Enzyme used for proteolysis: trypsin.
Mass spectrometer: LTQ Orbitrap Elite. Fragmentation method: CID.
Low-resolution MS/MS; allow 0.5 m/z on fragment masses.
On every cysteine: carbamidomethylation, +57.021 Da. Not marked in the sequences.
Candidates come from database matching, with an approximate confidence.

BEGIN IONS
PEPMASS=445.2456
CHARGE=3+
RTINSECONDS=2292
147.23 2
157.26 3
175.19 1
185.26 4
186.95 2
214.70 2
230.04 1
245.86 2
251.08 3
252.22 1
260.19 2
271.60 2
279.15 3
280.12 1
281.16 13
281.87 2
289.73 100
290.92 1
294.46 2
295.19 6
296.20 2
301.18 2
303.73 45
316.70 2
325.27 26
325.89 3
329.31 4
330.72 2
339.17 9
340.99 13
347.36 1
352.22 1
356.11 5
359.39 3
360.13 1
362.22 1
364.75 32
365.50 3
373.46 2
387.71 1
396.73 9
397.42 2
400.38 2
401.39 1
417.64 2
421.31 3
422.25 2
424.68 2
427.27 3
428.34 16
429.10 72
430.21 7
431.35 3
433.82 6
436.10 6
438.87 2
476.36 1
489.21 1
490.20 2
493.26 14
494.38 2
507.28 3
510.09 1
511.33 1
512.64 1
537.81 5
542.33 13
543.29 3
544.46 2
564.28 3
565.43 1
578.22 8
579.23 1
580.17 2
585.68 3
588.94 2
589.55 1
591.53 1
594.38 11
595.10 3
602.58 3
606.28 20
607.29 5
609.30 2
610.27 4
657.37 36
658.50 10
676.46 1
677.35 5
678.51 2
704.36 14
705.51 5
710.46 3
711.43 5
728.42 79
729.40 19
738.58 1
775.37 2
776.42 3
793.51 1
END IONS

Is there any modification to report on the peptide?
None to report.

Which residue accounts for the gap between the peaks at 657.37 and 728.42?
Spacing 71.05 -> alanine (A), residue mass 71.04.

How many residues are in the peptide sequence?
A total of 13 residues.

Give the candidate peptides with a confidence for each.
#1 GVHQAIADNPALK [confident]

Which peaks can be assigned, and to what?
* 214.70 = y4²⁺
* 303.73 = b6²⁺
* 329.31 = y6²⁺
* 339.17 = b7²⁺
* 364.75 = y7²⁺
* 396.73 = b8²⁺
* 421.31 = y8²⁺
* 428.34 = y4
* 493.26 = b5
* 494.38 = b5+i
* 537.81 = b11²⁺
* 542.33 = y5
* 543.29 = y5+i
* 594.38 = b12²⁺
* 606.28 = b6
* 607.29 = b6+i
* 657.37 = y6
* 658.50 = y6+i
* 677.35 = b7
* 678.51 = b7+i
* 728.42 = y7
* 729.40 = y7+i

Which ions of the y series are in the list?
y4, y5, y6, y7 and y8.

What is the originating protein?
Alanine dehydrogenase (HNR31_001177, A0A7V9Z5G0), residues 328 to 340.

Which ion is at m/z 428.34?
The peak at m/z 428.34 is y4: the last 4 residues (PALK), charge 1+.

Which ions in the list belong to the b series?
b5, b6, b7, b8, b11 and b12.